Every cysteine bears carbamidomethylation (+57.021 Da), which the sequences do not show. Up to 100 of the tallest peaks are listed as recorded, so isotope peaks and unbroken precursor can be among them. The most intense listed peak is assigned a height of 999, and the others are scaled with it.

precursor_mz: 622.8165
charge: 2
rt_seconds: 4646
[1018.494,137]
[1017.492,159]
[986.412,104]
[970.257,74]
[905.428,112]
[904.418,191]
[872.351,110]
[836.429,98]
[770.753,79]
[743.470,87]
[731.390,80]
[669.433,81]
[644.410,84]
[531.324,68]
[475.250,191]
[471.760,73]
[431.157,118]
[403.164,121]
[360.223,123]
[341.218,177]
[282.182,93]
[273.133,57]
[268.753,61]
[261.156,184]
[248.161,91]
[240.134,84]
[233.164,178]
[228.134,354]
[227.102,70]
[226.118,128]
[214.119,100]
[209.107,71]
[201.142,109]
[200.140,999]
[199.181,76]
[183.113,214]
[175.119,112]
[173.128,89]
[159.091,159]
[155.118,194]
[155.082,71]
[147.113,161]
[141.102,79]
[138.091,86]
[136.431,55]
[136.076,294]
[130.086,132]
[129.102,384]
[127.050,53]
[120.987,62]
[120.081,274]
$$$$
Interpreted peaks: y(1)-H2O = 129.102, y(1)-NH3 = 130.086, y(1) = 147.113, immonium W = 159.091, a(2) = 200.140, a(2) 13C = 201.142, int VN = 214.119, b(2) = 228.134, y(2) = 261.156, b(3) = 341.218, y(3) = 360.223, int WED = 431.157, y(4) = 475.250, y(7) = 904.418, y(7) 13C = 905.428, y(8) = 1017.492, y(8) 13C = 1018.494
Candidates, best first:
1. NLINWEDVNK (prob. 0.99)
Calculated mass: 1243.6197 Da
Intensity explained: 52%
Cleavages seen: 6 of 9
Specificity: one end was not made by the enzyme

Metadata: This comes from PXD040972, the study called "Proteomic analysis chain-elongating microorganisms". Sample details: organism: Clostridium kluyveri-dominated enrichment culture; material: cell pellet; medium: mineral medium. enzyme=trypsin. How were the spectra acquired? On Q Exactive, using HCD.